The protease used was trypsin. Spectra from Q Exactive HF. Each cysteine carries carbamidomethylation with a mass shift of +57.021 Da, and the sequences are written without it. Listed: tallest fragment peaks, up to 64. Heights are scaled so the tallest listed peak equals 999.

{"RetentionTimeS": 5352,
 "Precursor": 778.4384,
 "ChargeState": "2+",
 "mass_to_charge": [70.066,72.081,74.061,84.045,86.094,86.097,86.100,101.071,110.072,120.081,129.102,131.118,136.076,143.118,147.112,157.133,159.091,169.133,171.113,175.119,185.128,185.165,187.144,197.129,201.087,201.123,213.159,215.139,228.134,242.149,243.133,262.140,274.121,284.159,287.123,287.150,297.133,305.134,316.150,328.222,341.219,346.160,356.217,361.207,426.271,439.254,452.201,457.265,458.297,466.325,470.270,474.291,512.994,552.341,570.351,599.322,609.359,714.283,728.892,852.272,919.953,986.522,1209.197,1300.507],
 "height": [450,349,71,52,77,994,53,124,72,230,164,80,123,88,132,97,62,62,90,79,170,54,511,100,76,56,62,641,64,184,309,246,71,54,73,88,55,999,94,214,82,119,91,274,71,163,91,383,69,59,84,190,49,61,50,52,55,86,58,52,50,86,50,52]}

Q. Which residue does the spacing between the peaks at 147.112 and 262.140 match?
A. The residue matching the gap of 115.028 is aspartate (D), residue mass 115.027.

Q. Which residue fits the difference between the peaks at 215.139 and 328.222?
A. The match is leucine or isoleucine (L/I): gap 113.083, residue mass 113.084.

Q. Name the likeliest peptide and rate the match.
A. TILELGGNNAVIVDK, high

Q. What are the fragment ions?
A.
m/z 72.08: V immonium
m/z 74.06: a1
m/z 84.05: E-H2O immonium
m/z 86.10: L/I immonium
m/z 129.10: y1-H2O
m/z 143.12: internal-LG-CO
m/z 147.11: y1
m/z 171.11: internal-LG
m/z 185.17: internal-VI-CO
m/z 187.14: a2
m/z 197.13: b2-H2O
m/z 213.16: internal-VI
m/z 215.14: b2
m/z 228.13: internal-LGG
m/z 243.13: internal-LE
m/z 262.14: y2
m/z 328.22: b3
m/z 356.22: internal-ILE
m/z 361.21: y3
m/z 439.25: b4-H2O
m/z 457.27: b4
m/z 474.29: y4
m/z 552.34: b5-H2O
m/z 570.35: b5
m/z 609.36: b6-H2O
m/z 986.52: y10

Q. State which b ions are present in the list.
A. b2, b3, b4 and b5.

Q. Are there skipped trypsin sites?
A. It has none.